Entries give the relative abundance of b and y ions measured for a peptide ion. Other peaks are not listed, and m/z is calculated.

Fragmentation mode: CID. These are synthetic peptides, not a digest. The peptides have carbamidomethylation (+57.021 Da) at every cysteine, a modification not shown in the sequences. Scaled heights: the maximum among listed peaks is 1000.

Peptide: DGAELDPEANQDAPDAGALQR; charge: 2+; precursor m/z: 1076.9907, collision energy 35
303.178=6 (y2+)
373.135=25 (b4+)
416.262=48 (y3+)
486.219=46 (b5+)
487.299=37 (y4+)
544.320=117 (y5+)
571.283=3 (y11++)
601.246=184 (b6+)
615.357=182 (y6+)
628.305=5 (y12++)
663.823=6 (y13++)
698.299=6 (b7+)
728.345=7 (y14++)
730.384=34 (y7+)
776.871=276 (y15++)
827.342=1000 (b8+)
827.437=1000 (y8+)
834.385=65 (y16++)
890.927=85 (y17++)
898.379=434 (b9+)
898.474=434 (y9+)
955.448=45 (y18++)
990.966=42 (y19++)
1012.422=122 (b10+)
1013.501=272 (y10+)
1019.477=90 (y20++)
1140.480=66 (b11+)
1141.560=142 (y11+)
1255.507=346 (b12+)
1255.603=346 (y12+)
1326.544=414 (b13+)
1326.640=414 (y13+)
1423.597=5 (b14+)
1455.682=22 (y14+)
1538.624=42 (b15+)
1552.735=625 (y15+)
1609.661=41 (b16+)
1666.683=14 (b17+)
1667.762=153 (y16+)
1737.720=16 (b18+)
1780.846=9 (y17+)
1850.804=23 (b19+)
1978.862=20 (b20+)
1980.926=1 (y19+)

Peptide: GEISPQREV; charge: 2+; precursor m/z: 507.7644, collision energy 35
187.071=110 (b2+)
247.129=28 (y2+)
266.148=1 (y4++)
300.155=214 (b3+)
314.674=222 (y5++)
358.190=72 (y6++)
384.704=20 (b7++)
387.187=480 (b4+)
403.230=106 (y3+)
414.732=493 (y7++)
449.225=268 (b8++)
479.254=14 (y8++)
531.289=30 (y4+)
612.299=75 (b6+)
628.341=1000 (y5+)
715.373=799 (y6+)
768.400=129 (b7+)
828.457=112 (y7+)
897.442=69 (b8+)

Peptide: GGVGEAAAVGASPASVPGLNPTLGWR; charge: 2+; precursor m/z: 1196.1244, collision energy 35
361.198=3 (y2+)
400.183=3 (b5+)
418.220=28 (y3+)
471.220=6 (b6+)
531.304=7 (y4+)
542.257=11 (b7+)
613.294=25 (b8+)
632.352=4 (y5+)
684.375=12 (y13++)
712.362=79 (b9+)
729.404=148 (y6+)
769.384=23 (b10+)
776.418=1 (y15++)
811.936=9 (y16++)
840.421=56 (b11+)
840.447=56 (y17++)
843.447=135 (y7+)
889.981=1 (y18++)
927.453=128 (b12+)
956.531=7 (y8+)
996.537=6 (y21++)
1013.553=12 (y9+)
1024.506=8 (b13+)
1089.569=11 (y23++)
1095.543=54 (b14+)
1110.605=1000 (y10+)
1139.103=5 (y24++)
1182.575=25 (b15+)
1209.674=71 (y11+)
1281.643=317 (b16+)
1296.706=67 (y12+)
1367.743=10 (y13+)
1378.696=5 (b17+)
1435.718=5 (b18+)
1464.796=402 (y14+)
1548.802=67 (b19+)
1551.828=197 (y15+)
1622.865=68 (y16+)
1662.845=84 (b20+)
1679.886=312 (y17+)
1759.897=2 (b21+)
1778.955=75 (y18+)
1849.992=35 (y19+)
1860.945=8 (b22+)
1921.029=11 (y20+)
1974.029=46 (b23+)
1992.066=3 (y21+)

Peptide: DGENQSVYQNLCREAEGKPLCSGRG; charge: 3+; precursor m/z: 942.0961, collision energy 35
289.162=3 (y3+)
302.098=9 (b3+)
325.158=7 (y6++)
373.684=25 (y7++)
376.194=20 (y4+)
416.141=17 (b4+)
437.732=8 (y8++)
466.243=38 (y9++)
530.764=9 (y10++)
536.225=56 (y5+)
544.200=46 (b5+)
566.282=47 (y11++)
631.232=20 (b6+)
649.309=33 (y6+)
708.854=89 (y13++)
730.300=47 (b7+)
746.361=1000 (y7+)
782.844=15 (b13++)
788.870=88 (y14++)
845.412=88 (y15++)
847.365=37 (b14++)
874.456=64 (y8+)
882.884=43 (b15++)
902.433=212 (y16++)
931.478=168 (y9+)
947.405=22 (b16++)
966.462=105 (y17++)
975.916=20 (b17++)
1021.422=16 (b9+)
1039.964=138 (b18++)
1047.994=866 (y18++)
1060.520=115 (y10+)
1088.490=43 (b19++)
1097.528=304 (y19++)
1131.557=93 (y11+)
1135.465=14 (b10+)
1141.044=621 (y20++)
1145.032=6 (b20++)
1205.073=181 (y21++)
1225.047=12 (b21++)
1248.549=16 (b11+)
1260.600=14 (y12+)
1262.095=118 (y22++)
1268.563=5 (b22++)
1297.074=4 (b23++)
1326.616=8 (y23++)
1355.127=6 (y24++)
1408.580=10 (b12+)
1416.701=1 (y13+)
1564.681=11 (b13+)
1576.732=2 (y14+)
1693.724=21 (b14+)
1764.761=20 (b15+)
1893.803=29 (b16+)
1950.825=3 (b17+)

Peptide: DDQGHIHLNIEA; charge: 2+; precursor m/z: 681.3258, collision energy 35
219.098=8 (y2+)
231.061=2 (b2+)
332.182=24 (y3+)
333.646=2 (b6++)
359.120=5 (b3+)
405.229=1 (y7++)
416.141=7 (b4+)
446.225=17 (y4+)
473.759=3 (y8++)
515.739=286 (b9++)
553.200=32 (b5+)
559.309=26 (y5+)
566.299=71 (y10++)
572.281=504 (b10++)
623.812=58 (y11++)
636.802=1000 (b11++)
666.284=46 (b6+)
696.367=27 (y6+)
803.343=68 (b7+)
809.452=25 (y7+)
916.427=104 (b8+)
946.510=10 (y8+)
1003.532=32 (y9+)
1030.470=83 (b9+)
1131.591=1 (y10+)
1143.554=90 (b10+)
1246.617=1 (y11+)

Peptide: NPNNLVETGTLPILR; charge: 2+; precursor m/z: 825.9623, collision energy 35
288.203=28 (y2+)
326.146=42 (b3+)
385.250=6 (y7++)
401.287=20 (y3+)
440.189=75 (b4+)
498.340=1000 (y4+)
500.295=11 (y9++)
553.273=223 (b5+)
606.372=10 (y11++)
611.424=187 (y5+)
652.341=244 (b6+)
663.393=25 (y12++)
712.472=221 (y6+)
720.414=63 (y13++)
769.493=843 (y7+)
781.384=221 (b7+)
870.541=411 (y8+)
882.432=114 (b8+)
939.453=39 (b9+)
999.583=879 (y9+)
1040.501=60 (b10+)
1098.652=627 (y10+)
1153.585=305 (b11+)
1211.736=174 (y11+)
1250.638=15 (b12+)
1325.779=228 (y12+)
1363.722=29 (b13+)
1439.822=40 (y13+)
1476.806=35 (b14+)

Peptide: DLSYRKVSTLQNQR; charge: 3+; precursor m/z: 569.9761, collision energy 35
175.119=33 (y1+)
209.114=6 (y3++)
229.118=51 (b2+)
273.143=7 (y4++)
303.178=19 (y2+)
316.150=20 (b3+)
318.161=5 (b5++)
329.685=20 (y5++)
380.209=7 (y6++)
382.208=17 (b6++)
417.220=120 (y3+)
423.725=22 (y7++)
431.743=67 (b7++)
473.259=33 (y8++)
475.259=42 (b8++)
479.214=14 (b4+)
525.783=199 (b9++)
545.279=276 (y4+)
582.325=9 (b10++)
615.357=35 (y10++)
635.315=39 (b5+)
646.354=16 (b11++)
658.363=171 (y5+)
696.889=100 (y11++)
703.375=29 (b12++)
740.405=1000 (y12++)
759.411=91 (y6+)
763.410=64 (b6+)
767.405=27 (b13++)
846.443=123 (y7+)
862.478=25 (b7+)
945.511=19 (y8+)
949.510=11 (b8+)
1050.558=6 (b9+)
1073.606=7 (y9+)
1163.642=6 (b10+)

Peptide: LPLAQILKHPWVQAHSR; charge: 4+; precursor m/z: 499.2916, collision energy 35
175.119=18 (y1+)
200.107=17 (y5+++)
200.109=17 (y3++)
211.144=58 (b2+)
233.130=8 (y6+++)
235.627=16 (y4++)
262.151=20 (y2+)
295.156=21 (y7+++)
324.228=15 (b3+)
327.507=85 (y8+++)
349.191=26 (y6++)
371.238=19 (b10+++)
373.193=83 (y9+++)
395.265=30 (b4+)
399.210=51 (y3+)
415.892=13 (y10+++)
433.264=68 (b11+++)
439.297=18 (b8++)
442.230=180 (y7++)
453.586=33 (y11+++)
470.247=76 (y4+)
490.757=306 (y8++)
491.281=147 (y12+++)
507.827=13 (b9++)
508.973=21 (b13+++)
523.324=40 (b5+)
532.652=6 (b14+++)
533.967=43 (y13+++)
556.353=27 (b10++)
557.646=222 (y14+++)
559.286=93 (y9++)
578.339=44 (b15+++)
598.306=256 (y5+)
623.334=56 (y10++)
627.692=1000 (y16+++)
636.408=43 (b6+)
649.393=61 (b11++)
679.876=49 (y11++)
697.374=72 (y6+)
698.927=55 (b12++)
736.418=65 (y12++)
749.492=18 (b7+)
762.956=9 (b13++)
798.475=18 (b14++)
800.447=19 (y13++)
867.004=4 (b15++)
877.587=11 (b8+)
883.453=39 (y7+)
910.520=2 (b16++)
980.506=11 (y8+)
1014.646=3 (b9+)
1117.565=1 (y9+)

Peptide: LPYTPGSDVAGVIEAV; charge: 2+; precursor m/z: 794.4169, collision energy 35
318.166=72 (y3+)
374.207=29 (b3+)
431.250=279 (y4+)
475.255=178 (b4+)
530.318=18 (y5+)
572.308=3 (b5+)
587.340=68 (y6+)
629.329=13 (b6+)
658.377=100 (y7+)
716.361=26 (b7+)
757.445=24 (y8+)
831.388=19 (b8+)
872.472=16 (y9+)
930.457=143 (b9+)
959.504=11 (y10+)
1001.494=171 (b10+)
1016.526=4 (y11+)
1058.515=59 (b11+)
1113.579=190 (y12+)
1157.584=1000 (b12+)
1214.626=42 (y13+)
1270.668=320 (b13+)
1377.690=1 (y14+)
1399.710=88 (b14+)
1470.747=17 (b15+)
1474.742=1 (y15+)

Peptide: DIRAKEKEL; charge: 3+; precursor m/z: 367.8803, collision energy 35
132.102=131 (y1+)
193.113=15 (b3++)
195.123=16 (y3++)
228.632=12 (b4++)
229.118=82 (b2+)
259.645=22 (y4++)
261.145=21 (y2+)
292.679=39 (b5++)
357.201=141 (b6++)
359.211=111 (y6++)
385.219=76 (b3+)
389.239=72 (y3+)
421.248=430 (b7++)
437.261=1000 (y7++)
456.257=93 (b4+)
485.769=532 (b8++)
493.803=139 (y8++)
518.282=233 (y4+)
584.352=84 (b5+)
646.377=10 (y5+)
713.394=30 (b6+)
717.414=6 (y6+)
841.489=2 (b7+)